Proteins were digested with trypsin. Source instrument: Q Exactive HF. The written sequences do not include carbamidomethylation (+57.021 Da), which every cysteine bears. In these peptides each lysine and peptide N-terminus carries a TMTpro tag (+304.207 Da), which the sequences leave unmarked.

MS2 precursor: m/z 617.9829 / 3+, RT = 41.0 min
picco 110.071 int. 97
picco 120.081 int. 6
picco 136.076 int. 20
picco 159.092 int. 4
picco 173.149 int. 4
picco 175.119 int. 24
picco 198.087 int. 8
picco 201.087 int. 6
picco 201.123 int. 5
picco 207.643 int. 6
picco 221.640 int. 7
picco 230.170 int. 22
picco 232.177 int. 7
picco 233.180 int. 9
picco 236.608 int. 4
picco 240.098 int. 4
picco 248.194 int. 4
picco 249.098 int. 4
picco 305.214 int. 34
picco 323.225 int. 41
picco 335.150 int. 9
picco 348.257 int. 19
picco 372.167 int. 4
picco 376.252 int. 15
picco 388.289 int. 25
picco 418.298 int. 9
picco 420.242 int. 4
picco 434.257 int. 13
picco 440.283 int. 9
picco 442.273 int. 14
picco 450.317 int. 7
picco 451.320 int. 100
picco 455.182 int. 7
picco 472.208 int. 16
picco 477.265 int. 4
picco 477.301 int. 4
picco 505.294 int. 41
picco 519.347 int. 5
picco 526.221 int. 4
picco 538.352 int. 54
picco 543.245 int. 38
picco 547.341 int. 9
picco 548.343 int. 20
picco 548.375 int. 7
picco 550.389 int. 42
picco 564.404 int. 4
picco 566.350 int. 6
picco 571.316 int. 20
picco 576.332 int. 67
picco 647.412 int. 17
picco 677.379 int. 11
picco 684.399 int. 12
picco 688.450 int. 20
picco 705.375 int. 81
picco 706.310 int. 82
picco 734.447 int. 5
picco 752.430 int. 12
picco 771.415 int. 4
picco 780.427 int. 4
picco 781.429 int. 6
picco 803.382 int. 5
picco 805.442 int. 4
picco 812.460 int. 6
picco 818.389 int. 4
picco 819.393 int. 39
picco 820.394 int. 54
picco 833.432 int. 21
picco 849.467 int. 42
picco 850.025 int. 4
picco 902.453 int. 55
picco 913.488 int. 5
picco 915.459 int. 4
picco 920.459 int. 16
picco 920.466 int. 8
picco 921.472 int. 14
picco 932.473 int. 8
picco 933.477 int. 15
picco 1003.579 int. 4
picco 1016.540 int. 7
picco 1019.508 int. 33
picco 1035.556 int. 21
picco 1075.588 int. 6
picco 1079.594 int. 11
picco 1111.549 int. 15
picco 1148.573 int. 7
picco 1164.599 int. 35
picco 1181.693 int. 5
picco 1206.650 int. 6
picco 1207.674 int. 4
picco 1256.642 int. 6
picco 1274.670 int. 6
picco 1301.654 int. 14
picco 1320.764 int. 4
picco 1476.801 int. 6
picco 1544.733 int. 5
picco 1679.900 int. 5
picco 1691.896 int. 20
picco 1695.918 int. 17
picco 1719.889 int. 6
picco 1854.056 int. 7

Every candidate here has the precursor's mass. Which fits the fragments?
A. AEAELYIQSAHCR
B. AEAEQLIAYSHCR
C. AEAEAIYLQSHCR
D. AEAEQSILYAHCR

Candidate D.

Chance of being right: 0.99
Annotated peaks: 110.071 [imm H] | 706.310 [y5] | 705.375 [b4] | 576.332 [b3] | 902.453 [b6-H2O] | 505.294 [b2] | 819.393 [y6] | 543.245 [y4] | 305.214 [whole tag] | 1019.508 [y8] | 175.119 [y1] | 833.432 [b5] | 136.076 [imm Y] | 348.257 [a1] | 472.208 [y3] | 376.252 [b1] | 677.379 [a4] | 335.150 [y2] | 920.466 [b6] | 932.473 [y7] | 455.182 [y3-NH3] | 201.087 [EA internal] | 201.123 [SI internal] | 805.442 [a5] | 236.608 [y3++] | 526.221 [y4-NH3] | 477.301 [a2] | 372.167 [YAH internal]